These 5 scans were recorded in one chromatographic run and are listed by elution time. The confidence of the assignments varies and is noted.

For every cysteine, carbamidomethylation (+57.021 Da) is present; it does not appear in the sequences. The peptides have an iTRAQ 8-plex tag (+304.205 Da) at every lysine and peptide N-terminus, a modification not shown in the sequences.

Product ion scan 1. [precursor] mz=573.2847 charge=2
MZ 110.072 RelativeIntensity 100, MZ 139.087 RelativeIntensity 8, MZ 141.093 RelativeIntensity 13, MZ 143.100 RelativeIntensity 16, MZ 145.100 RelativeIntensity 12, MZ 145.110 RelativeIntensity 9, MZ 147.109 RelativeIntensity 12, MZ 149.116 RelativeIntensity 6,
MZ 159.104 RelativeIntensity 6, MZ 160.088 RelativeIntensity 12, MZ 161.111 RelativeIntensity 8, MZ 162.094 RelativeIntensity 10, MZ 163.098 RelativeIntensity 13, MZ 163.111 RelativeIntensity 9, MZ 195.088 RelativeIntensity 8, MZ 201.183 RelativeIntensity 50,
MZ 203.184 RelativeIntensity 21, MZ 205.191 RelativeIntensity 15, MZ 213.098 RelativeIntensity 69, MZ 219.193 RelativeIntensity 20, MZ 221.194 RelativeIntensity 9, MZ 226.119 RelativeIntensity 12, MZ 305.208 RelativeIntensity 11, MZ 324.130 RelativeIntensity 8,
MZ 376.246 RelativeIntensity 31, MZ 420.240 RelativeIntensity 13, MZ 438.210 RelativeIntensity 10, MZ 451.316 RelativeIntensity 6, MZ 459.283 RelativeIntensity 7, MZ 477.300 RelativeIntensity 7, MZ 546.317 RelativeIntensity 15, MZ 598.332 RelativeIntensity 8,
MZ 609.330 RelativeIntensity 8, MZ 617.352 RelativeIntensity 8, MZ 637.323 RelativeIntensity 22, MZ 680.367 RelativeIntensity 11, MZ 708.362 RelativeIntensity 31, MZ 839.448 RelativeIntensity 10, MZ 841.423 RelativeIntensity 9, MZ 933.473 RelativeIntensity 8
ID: ATCAPQHG (very likely)
Peak assignments:
MZ 110.072 RelativeIntensity 100 ann imm H, MZ 139.087 RelativeIntensity 8 ann ?, MZ 141.093 RelativeIntensity 13 ann ?, MZ 143.100 RelativeIntensity 16 ann ?, MZ 145.100 RelativeIntensity 12 ann ?, MZ 145.110 RelativeIntensity 9 ann ?, MZ 147.109 RelativeIntensity 12 ann ?, MZ 149.116 RelativeIntensity 6 ann ?,
MZ 159.104 RelativeIntensity 6 ann ?, MZ 160.088 RelativeIntensity 12 ann ?, MZ 161.111 RelativeIntensity 8 ann ?, MZ 162.094 RelativeIntensity 10 ann ?, MZ 163.098 RelativeIntensity 13 ann ?, MZ 163.111 RelativeIntensity 9 ann ?, MZ 195.088 RelativeIntensity 8 ann y2-H2O, MZ 201.183 RelativeIntensity 50 ann ?,
MZ 203.184 RelativeIntensity 21 ann ?, MZ 205.191 RelativeIntensity 15 ann ?, MZ 213.098 RelativeIntensity 69 ann y2, MZ 219.193 RelativeIntensity 20 ann ?, MZ 221.194 RelativeIntensity 9 ann ?, MZ 226.119 RelativeIntensity 12 ann int PQ, MZ 305.208 RelativeIntensity 11 ann ?, MZ 324.130 RelativeIntensity 8 ann y3-NH3,
MZ 376.246 RelativeIntensity 31 ann b1, MZ 420.240 RelativeIntensity 13 ann ?, MZ 438.210 RelativeIntensity 10 ann y4, MZ 451.316 RelativeIntensity 6 ann ?, MZ 459.283 RelativeIntensity 7 ann b2-H2O, MZ 477.300 RelativeIntensity 7 ann b2, MZ 546.317 RelativeIntensity 15 ann ?, MZ 598.332 RelativeIntensity 8 ann ?,
MZ 609.330 RelativeIntensity 8 ann a3, MZ 617.352 RelativeIntensity 8 ann ?, MZ 637.323 RelativeIntensity 22 ann b3, MZ 680.367 RelativeIntensity 11 ann a4, MZ 708.362 RelativeIntensity 31 ann b4, MZ 839.448 RelativeIntensity 10 ann ?, MZ 841.423 RelativeIntensity 9 ann ?, MZ 933.473 RelativeIntensity 8 ann b6

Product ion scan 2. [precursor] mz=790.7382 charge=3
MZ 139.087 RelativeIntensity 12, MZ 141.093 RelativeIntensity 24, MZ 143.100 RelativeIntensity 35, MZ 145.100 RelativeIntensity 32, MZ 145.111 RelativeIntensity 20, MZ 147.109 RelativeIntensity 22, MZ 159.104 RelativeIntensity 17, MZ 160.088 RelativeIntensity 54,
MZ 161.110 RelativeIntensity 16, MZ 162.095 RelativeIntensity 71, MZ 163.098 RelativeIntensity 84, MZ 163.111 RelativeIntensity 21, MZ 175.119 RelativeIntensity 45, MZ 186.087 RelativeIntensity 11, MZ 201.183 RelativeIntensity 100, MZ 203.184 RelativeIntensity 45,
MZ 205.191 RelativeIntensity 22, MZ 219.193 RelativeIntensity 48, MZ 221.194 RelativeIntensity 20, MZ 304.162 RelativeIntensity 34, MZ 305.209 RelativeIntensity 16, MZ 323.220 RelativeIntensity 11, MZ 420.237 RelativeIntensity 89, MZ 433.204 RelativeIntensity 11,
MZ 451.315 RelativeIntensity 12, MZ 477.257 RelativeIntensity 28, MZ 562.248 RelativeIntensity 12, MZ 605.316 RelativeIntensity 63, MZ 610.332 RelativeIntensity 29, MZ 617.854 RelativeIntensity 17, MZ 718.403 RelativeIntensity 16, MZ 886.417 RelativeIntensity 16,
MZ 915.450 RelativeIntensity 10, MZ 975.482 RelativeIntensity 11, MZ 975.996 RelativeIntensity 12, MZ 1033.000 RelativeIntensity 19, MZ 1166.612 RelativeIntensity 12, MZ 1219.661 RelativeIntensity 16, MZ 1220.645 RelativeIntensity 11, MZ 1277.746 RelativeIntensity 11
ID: N(deam)GQISSEEPKQEEER at M+1 (likely)
Peak assignments:
MZ 139.087 RelativeIntensity 12 ann ?, MZ 141.093 RelativeIntensity 24 ann ?, MZ 143.100 RelativeIntensity 35 ann ?, MZ 145.100 RelativeIntensity 32 ann ?, MZ 145.111 RelativeIntensity 20 ann ?, MZ 147.109 RelativeIntensity 22 ann ?, MZ 159.104 RelativeIntensity 17 ann ?, MZ 160.088 RelativeIntensity 54 ann ?,
MZ 161.110 RelativeIntensity 16 ann ?, MZ 162.095 RelativeIntensity 71 ann ?, MZ 163.098 RelativeIntensity 84 ann ?, MZ 163.111 RelativeIntensity 21 ann ?, MZ 175.119 RelativeIntensity 45 ann y1, MZ 186.087 RelativeIntensity 11 ann ?, MZ 201.183 RelativeIntensity 100 ann ?, MZ 203.184 RelativeIntensity 45 ann ?,
MZ 205.191 RelativeIntensity 22 ann ?, MZ 219.193 RelativeIntensity 48 ann ?, MZ 221.194 RelativeIntensity 20 ann ?, MZ 304.162 RelativeIntensity 34 ann y2, MZ 305.209 RelativeIntensity 16 ann ?, MZ 323.220 RelativeIntensity 11 ann ?, MZ 420.237 RelativeIntensity 89 ann b1, MZ 433.204 RelativeIntensity 11 ann y3,
MZ 451.315 RelativeIntensity 12 ann ?, MZ 477.257 RelativeIntensity 28 ann b2, MZ 562.248 RelativeIntensity 12 ann y4, MZ 605.316 RelativeIntensity 63 ann b3, MZ 610.332 RelativeIntensity 29 ann y7^2, MZ 617.854 RelativeIntensity 17 ann ?, MZ 718.403 RelativeIntensity 16 ann b4, MZ 886.417 RelativeIntensity 16 ann ?,
MZ 915.450 RelativeIntensity 10 ann ?, MZ 975.482 RelativeIntensity 11 ann y14^2, MZ 975.996 RelativeIntensity 12 ann ?, MZ 1033.000 RelativeIntensity 19 ann ?, MZ 1166.612 RelativeIntensity 12 ann ?, MZ 1219.661 RelativeIntensity 16 ann y7, MZ 1220.645 RelativeIntensity 11 ann ?, MZ 1277.746 RelativeIntensity 11 ann ?

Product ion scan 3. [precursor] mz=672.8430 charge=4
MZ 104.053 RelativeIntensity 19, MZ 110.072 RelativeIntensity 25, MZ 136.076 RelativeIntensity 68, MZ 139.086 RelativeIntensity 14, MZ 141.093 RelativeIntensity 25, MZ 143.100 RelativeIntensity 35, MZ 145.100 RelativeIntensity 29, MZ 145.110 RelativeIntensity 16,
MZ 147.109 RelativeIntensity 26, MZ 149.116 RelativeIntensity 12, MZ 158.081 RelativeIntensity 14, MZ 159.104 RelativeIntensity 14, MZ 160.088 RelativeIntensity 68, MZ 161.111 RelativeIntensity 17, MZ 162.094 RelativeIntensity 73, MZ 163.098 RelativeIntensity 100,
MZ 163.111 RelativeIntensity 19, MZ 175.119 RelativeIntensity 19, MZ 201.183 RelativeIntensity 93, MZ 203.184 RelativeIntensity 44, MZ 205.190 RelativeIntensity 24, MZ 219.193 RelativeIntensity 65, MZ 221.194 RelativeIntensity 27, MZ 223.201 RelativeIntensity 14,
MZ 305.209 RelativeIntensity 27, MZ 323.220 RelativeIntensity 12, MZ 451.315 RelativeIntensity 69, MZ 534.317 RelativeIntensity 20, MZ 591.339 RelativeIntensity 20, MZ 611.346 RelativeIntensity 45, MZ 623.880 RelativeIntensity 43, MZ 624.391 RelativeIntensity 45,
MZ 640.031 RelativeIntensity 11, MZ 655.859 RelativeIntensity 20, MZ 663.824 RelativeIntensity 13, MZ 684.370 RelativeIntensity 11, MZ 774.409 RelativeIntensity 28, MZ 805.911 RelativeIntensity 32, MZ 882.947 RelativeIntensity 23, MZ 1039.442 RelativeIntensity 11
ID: SENKNEGQDATMYCK at M+1 (near certain)
Peak assignments:
MZ 104.053 RelativeIntensity 19 ann imm M, MZ 110.072 RelativeIntensity 25 ann ?, MZ 136.076 RelativeIntensity 68 ann imm Y, MZ 139.086 RelativeIntensity 14 ann ?, MZ 141.093 RelativeIntensity 25 ann ?, MZ 143.100 RelativeIntensity 35 ann ?, MZ 145.100 RelativeIntensity 29 ann ?, MZ 145.110 RelativeIntensity 16 ann ?,
MZ 147.109 RelativeIntensity 26 ann ?, MZ 149.116 RelativeIntensity 12 ann ?, MZ 158.081 RelativeIntensity 14 ann ?, MZ 159.104 RelativeIntensity 14 ann ?, MZ 160.088 RelativeIntensity 68 ann ?, MZ 161.111 RelativeIntensity 17 ann ?, MZ 162.094 RelativeIntensity 73 ann ?, MZ 163.098 RelativeIntensity 100 ann ?,
MZ 163.111 RelativeIntensity 19 ann ?, MZ 175.119 RelativeIntensity 19 ann ?, MZ 201.183 RelativeIntensity 93 ann ?, MZ 203.184 RelativeIntensity 44 ann ?, MZ 205.190 RelativeIntensity 24 ann ?, MZ 219.193 RelativeIntensity 65 ann ?, MZ 221.194 RelativeIntensity 27 ann ?, MZ 223.201 RelativeIntensity 14 ann ?,
MZ 305.209 RelativeIntensity 27 ann tag ion, MZ 323.220 RelativeIntensity 12 ann ?, MZ 451.315 RelativeIntensity 69 ann y1, MZ 534.317 RelativeIntensity 20 ann b4^2, MZ 591.339 RelativeIntensity 20 ann b5^2, MZ 611.346 RelativeIntensity 45 ann y2, MZ 623.880 RelativeIntensity 43 ann ?, MZ 624.391 RelativeIntensity 45 ann ?,
MZ 640.031 RelativeIntensity 11 ann ?, MZ 655.859 RelativeIntensity 20 ann b6^2, MZ 663.824 RelativeIntensity 13 ann ?, MZ 684.370 RelativeIntensity 11 ann b7^2, MZ 774.409 RelativeIntensity 28 ann y3, MZ 805.911 RelativeIntensity 32 ann b9^2, MZ 882.947 RelativeIntensity 23 ann b11-H2O^2, MZ 1039.442 RelativeIntensity 11 ann ?

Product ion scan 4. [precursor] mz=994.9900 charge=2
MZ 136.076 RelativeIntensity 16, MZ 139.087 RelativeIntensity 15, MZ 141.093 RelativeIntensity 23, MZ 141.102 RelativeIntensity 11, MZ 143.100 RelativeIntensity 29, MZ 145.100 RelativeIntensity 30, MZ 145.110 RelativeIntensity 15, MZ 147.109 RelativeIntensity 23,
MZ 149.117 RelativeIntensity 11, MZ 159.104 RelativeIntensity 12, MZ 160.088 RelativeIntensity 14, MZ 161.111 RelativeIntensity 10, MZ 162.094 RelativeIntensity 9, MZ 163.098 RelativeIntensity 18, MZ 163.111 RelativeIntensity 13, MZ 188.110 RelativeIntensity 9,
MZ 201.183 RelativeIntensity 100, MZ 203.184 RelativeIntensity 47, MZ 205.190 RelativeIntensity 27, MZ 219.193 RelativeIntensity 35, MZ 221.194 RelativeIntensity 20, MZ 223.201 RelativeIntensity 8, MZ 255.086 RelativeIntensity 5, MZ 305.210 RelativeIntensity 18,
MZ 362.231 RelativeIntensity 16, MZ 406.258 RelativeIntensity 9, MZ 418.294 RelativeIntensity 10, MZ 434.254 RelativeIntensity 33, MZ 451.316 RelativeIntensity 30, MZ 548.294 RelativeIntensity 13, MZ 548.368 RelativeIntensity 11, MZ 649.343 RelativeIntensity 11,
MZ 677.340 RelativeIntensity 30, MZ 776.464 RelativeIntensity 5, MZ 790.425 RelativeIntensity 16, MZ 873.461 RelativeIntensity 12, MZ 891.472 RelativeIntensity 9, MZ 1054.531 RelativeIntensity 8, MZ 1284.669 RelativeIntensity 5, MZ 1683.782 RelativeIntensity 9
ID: ENELTYYCCK at M+1 (near certain)
Peak assignments:
MZ 136.076 RelativeIntensity 16 ann imm Y, MZ 139.087 RelativeIntensity 15 ann ?, MZ 141.093 RelativeIntensity 23 ann ?, MZ 141.102 RelativeIntensity 11 ann ?, MZ 143.100 RelativeIntensity 29 ann ?, MZ 145.100 RelativeIntensity 30 ann ?, MZ 145.110 RelativeIntensity 15 ann ?, MZ 147.109 RelativeIntensity 23 ann ?,
MZ 149.117 RelativeIntensity 11 ann ?, MZ 159.104 RelativeIntensity 12 ann ?, MZ 160.088 RelativeIntensity 14 ann ?, MZ 161.111 RelativeIntensity 10 ann ?, MZ 162.094 RelativeIntensity 9 ann ?, MZ 163.098 RelativeIntensity 18 ann ?, MZ 163.111 RelativeIntensity 13 ann ?, MZ 188.110 RelativeIntensity 9 ann ?,
MZ 201.183 RelativeIntensity 100 ann ?, MZ 203.184 RelativeIntensity 47 ann ?, MZ 205.190 RelativeIntensity 27 ann ?, MZ 219.193 RelativeIntensity 35 ann ?, MZ 221.194 RelativeIntensity 20 ann ?, MZ 223.201 RelativeIntensity 8 ann ?, MZ 255.086 RelativeIntensity 5 ann ?, MZ 305.210 RelativeIntensity 18 ann tag ion,
MZ 362.231 RelativeIntensity 16 ann ?, MZ 406.258 RelativeIntensity 9 ann a1, MZ 418.294 RelativeIntensity 10 ann ?, MZ 434.254 RelativeIntensity 33 ann b1, MZ 451.316 RelativeIntensity 30 ann y1, MZ 548.294 RelativeIntensity 13 ann b2, MZ 548.368 RelativeIntensity 11 ann ?, MZ 649.343 RelativeIntensity 11 ann a3,
MZ 677.340 RelativeIntensity 30 ann b3, MZ 776.464 RelativeIntensity 5 ann ?, MZ 790.425 RelativeIntensity 16 ann b4, MZ 873.461 RelativeIntensity 12 ann b5-H2O, MZ 891.472 RelativeIntensity 9 ann b5, MZ 1054.531 RelativeIntensity 8 ann b6, MZ 1284.669 RelativeIntensity 5 ann ?, MZ 1683.782 RelativeIntensity 9 ann ?

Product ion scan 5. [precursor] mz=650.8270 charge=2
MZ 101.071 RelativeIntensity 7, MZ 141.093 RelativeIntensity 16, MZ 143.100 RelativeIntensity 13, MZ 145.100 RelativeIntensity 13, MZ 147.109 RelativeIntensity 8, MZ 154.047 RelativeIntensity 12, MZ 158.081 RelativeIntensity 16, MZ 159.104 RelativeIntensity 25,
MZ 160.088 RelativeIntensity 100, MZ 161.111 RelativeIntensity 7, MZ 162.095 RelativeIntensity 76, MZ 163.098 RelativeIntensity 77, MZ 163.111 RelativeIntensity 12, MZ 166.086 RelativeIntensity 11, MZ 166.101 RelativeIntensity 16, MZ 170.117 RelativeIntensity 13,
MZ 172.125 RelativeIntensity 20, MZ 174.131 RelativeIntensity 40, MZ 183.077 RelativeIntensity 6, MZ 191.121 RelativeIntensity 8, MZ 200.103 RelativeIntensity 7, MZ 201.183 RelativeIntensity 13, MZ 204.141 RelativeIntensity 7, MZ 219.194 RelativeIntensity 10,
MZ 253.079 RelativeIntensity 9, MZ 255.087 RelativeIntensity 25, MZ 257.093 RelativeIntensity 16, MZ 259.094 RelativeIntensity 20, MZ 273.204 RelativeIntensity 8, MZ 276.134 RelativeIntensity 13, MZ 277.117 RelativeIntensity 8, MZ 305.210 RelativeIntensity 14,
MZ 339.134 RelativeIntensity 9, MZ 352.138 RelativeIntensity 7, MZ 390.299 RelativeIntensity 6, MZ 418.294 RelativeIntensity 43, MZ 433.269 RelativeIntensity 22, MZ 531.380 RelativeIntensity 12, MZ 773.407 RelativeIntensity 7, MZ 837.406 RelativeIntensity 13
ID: QM(ox)EQVAQF (toss-up)
Peak assignments:
MZ 101.071 RelativeIntensity 7 ann imm Q, MZ 141.093 RelativeIntensity 16 ann ?, MZ 143.100 RelativeIntensity 13 ann ?, MZ 145.100 RelativeIntensity 13 ann ?, MZ 147.109 RelativeIntensity 8 ann ?, MZ 154.047 RelativeIntensity 12 ann ?, MZ 158.081 RelativeIntensity 16 ann ?, MZ 159.104 RelativeIntensity 25 ann ?,
MZ 160.088 RelativeIntensity 100 ann ?, MZ 161.111 RelativeIntensity 7 ann ?, MZ 162.095 RelativeIntensity 76 ann ?, MZ 163.098 RelativeIntensity 77 ann ?, MZ 163.111 RelativeIntensity 12 ann ?, MZ 166.086 RelativeIntensity 11 ann y1, MZ 166.101 RelativeIntensity 16 ann ?, MZ 170.117 RelativeIntensity 13 ann ?,
MZ 172.125 RelativeIntensity 20 ann ?, MZ 174.131 RelativeIntensity 40 ann ?, MZ 183.077 RelativeIntensity 6 ann ?, MZ 191.121 RelativeIntensity 8 ann ?, MZ 200.103 RelativeIntensity 7 ann ?, MZ 201.183 RelativeIntensity 13 ann ?, MZ 204.141 RelativeIntensity 7 ann ?, MZ 219.194 RelativeIntensity 10 ann ?,
MZ 253.079 RelativeIntensity 9 ann ?, MZ 255.087 RelativeIntensity 25 ann ?, MZ 257.093 RelativeIntensity 16 ann ?, MZ 259.094 RelativeIntensity 20 ann ?, MZ 273.204 RelativeIntensity 8 ann ?, MZ 276.134 RelativeIntensity 13 ann y2-H2O, MZ 277.117 RelativeIntensity 8 ann y2-NH3, MZ 305.210 RelativeIntensity 14 ann tag ion,
MZ 339.134 RelativeIntensity 9 ann ?, MZ 352.138 RelativeIntensity 7 ann ?, MZ 390.299 RelativeIntensity 6 ann ?, MZ 418.294 RelativeIntensity 43 ann ?, MZ 433.269 RelativeIntensity 22 ann b1, MZ 531.380 RelativeIntensity 12 ann ?, MZ 773.407 RelativeIntensity 7 ann b4-CH4SO, MZ 837.406 RelativeIntensity 13 ann b4

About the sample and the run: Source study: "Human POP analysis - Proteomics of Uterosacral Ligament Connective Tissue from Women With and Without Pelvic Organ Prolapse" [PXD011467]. Source species: Homo sapiens. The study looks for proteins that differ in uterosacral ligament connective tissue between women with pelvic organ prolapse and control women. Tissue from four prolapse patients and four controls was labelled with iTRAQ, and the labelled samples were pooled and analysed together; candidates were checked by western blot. Experimental condition: material: uterosacral ligament connective tissue. enzyme=trypsin. Data were collected on Q Exactive.